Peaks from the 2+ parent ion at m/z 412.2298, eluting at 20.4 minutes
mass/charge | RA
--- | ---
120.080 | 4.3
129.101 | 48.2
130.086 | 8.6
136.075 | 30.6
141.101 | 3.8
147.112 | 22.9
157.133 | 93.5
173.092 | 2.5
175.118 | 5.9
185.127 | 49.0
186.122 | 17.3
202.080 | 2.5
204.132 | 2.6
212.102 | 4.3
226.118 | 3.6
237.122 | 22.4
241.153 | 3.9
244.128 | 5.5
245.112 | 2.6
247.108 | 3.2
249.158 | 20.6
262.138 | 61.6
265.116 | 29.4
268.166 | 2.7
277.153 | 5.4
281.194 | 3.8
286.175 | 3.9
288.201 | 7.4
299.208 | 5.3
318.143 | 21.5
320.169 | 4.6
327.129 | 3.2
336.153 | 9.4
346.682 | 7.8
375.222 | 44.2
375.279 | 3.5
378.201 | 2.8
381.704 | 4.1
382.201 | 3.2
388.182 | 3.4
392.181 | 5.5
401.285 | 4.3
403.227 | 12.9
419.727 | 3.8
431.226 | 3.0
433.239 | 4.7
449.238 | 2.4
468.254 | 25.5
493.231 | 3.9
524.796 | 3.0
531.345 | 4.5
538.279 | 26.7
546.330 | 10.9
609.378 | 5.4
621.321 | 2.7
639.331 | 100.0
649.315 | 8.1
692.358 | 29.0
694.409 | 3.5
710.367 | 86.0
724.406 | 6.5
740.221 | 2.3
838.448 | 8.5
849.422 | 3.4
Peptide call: LATYIDK
Estimated probability: 98%
Modifications: none
Calculated mass: 822.4487 Da
Matched intensity: 81%
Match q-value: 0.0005
Measured neutral mass: 822.445 Da
Order not fixed by the main ion series: none
Identified fragments: {"129.101": "y1-H2O", "130.086": "y1-NH3", "136.075": "imm. Y", "147.112": "y1", "157.133": "a2", "173.092": "int AT", "185.127": "b2", "237.122": "int TY-CO", "244.128": "y2-H2O", "245.112": "y2-NH3", "247.108": "int TY-H2O", "249.158": "int YI-CO", "262.138": "y2", "265.116": "int TY", "268.166": "b3-H2O", "277.153": "int YI", "286.175": "b3", "318.143": "int ATY-H2O", "320.169": "y5++", "336.153": "int ATY", "346.682": "y6-H2O++", "375.222": "y3", "378.201": "int TYI", "392.181": "int YID", "403.227": "prec-H2O++", "431.226": "b4-H2O", "449.238": "b4", "538.279": "y4", "621.321": "y5-H2O", "639.331": "y5", "692.358": "y6-H2O", "710.367": "y6"}

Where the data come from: The sample was sourced from Caenorhabditis elegans. Conditions of this sample: material: embryos; treatment: heat stress (26 °C); extract: GFP-Trap immunoprecipitation. Enzyme: trypsin. Measured on Orbitrap Exploris 480 (HCD).